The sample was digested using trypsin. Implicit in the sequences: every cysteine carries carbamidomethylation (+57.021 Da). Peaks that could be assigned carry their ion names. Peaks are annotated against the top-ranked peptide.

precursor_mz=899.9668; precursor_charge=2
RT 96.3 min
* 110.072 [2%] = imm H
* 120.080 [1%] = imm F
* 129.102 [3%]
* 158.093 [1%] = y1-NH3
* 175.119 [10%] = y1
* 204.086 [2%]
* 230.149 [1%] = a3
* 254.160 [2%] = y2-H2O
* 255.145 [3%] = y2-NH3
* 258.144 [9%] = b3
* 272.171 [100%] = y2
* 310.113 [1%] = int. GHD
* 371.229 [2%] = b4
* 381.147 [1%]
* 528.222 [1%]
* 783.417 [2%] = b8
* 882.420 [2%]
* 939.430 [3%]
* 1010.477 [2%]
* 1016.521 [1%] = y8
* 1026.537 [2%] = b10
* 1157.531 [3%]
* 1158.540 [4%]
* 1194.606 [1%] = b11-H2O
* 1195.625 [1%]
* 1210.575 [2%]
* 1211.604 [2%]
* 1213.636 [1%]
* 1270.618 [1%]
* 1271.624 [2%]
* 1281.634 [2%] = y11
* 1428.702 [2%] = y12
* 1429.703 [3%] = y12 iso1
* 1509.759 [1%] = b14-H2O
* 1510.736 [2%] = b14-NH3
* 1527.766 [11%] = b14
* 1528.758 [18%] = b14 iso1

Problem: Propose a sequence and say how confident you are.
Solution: SGIIFAGHDKWSLDPR
Match probability: 0.99

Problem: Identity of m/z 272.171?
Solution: The ion observed at m/z 272.171 is y2. It represents the last 2 residues (PR), charge 1+.